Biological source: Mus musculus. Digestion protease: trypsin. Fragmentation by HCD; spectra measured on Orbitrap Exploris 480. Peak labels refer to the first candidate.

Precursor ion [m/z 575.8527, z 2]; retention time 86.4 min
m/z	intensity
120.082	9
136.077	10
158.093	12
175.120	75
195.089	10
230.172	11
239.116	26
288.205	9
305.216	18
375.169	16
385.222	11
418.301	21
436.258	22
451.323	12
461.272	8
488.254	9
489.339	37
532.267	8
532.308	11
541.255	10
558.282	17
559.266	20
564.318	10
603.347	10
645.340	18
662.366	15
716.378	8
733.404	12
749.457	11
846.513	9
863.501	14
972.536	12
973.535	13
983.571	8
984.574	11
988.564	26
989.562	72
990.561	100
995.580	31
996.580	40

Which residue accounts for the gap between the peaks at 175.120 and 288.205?
Gap of 113.085 observed, consistent with residue mass 113.084 for leucine or isoleucine (L/I).

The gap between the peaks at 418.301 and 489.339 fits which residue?
Observed difference: 71.038. Matching residue: alanine (A). Residue mass: 71.037.

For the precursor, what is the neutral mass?
From (m/z − 1.00728) × 2 we get 1149.691 Da.

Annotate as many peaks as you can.
y1 +R = 175.120, y2 +I = 288.205, y5 +PYN = 662.366, y6 +A = 733.404, b1 +(tmtpro)-L = 418.301, b2 +A = 489.339, b4 +PY = 749.457, b5 +N = 863.501, y1-17 = 158.093, y3-17 = 385.222, y5-17 = 645.340, y6-17 = 716.378, internal PYN = 375.169, internal PYNI = 488.254, Y immonium = 136.077, tag ion = 305.216

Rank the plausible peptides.
(tmtpro)-LAPYNIR (0.98)